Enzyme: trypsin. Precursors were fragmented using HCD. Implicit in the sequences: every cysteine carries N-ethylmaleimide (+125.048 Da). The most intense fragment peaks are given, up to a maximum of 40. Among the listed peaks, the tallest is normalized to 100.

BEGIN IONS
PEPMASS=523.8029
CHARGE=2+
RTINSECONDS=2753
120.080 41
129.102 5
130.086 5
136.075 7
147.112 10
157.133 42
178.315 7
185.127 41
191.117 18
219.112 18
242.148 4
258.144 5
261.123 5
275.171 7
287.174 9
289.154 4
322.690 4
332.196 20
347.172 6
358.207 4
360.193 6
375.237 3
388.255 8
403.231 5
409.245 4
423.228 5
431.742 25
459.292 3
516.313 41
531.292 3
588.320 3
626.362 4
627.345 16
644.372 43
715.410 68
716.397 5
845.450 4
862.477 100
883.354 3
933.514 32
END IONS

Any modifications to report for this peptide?
None.

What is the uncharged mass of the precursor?
1045.591 Da, found by subtracting 1.00728 from the m/z and multiplying the difference by 2.

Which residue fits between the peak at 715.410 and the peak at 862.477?
The observed gap, 147.067, agrees with the residue mass of phenylalanine (F), 147.068.

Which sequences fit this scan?
LAFAQGALQK
Probability: 99%

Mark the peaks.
{"862.477": "y8", "715.410": "y7", "644.372": "y6", "157.133": "a2", "120.080": "imm. F", "516.313": "y5", "185.127": "b2", "933.514": "y9", "431.742": "y8++", "332.196": "b3", "191.117": "int AF-CO", "219.112": "int AF", "627.345": "y6-NH3", "147.112": "y1", "388.255": "y3", "275.171": "y2", "347.172": "int FAQ", "258.144": "y2-NH3", "129.102": "y1-H2O", "423.228": "y8-NH3++", "130.086": "y1-NH3", "403.231": "b4", "322.690": "y6++", "358.207": "y7++", "845.450": "y8-NH3", "242.148": "int LQ", "459.292": "y4", "531.292": "b5", "375.237": "a4"}

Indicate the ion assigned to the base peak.
Peak m/z 862.477 -> y8: the last 8 residues (FAQGALQK), charge 1+.